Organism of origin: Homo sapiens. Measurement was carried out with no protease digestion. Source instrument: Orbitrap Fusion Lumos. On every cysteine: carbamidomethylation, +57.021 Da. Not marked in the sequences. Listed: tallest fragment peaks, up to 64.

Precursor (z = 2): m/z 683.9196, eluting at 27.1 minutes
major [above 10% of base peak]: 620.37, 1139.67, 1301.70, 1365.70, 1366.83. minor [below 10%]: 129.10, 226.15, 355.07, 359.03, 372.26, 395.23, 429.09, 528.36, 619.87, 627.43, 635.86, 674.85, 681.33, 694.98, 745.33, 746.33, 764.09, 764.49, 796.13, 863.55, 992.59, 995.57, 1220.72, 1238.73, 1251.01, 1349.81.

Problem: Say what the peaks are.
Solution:
m/z 372.26: y3 +PKK
m/z 528.36: y4 +R
m/z 627.43: y5 +V
m/z 764.49: y6 +H
m/z 863.55: y7 +V
m/z 992.59: y8 +E
m/z 1139.67: y9 +F
m/z 1238.73: y10 +V
m/z 619.87: y10^2
m/z 995.57: b8
m/z 1220.72: b10 +PK
m/z 129.10: y1-H2O
m/z 1366.83: precursor

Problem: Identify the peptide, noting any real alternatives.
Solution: KVFEVHVRPKK
Reliability: almost certain
Other candidates: none close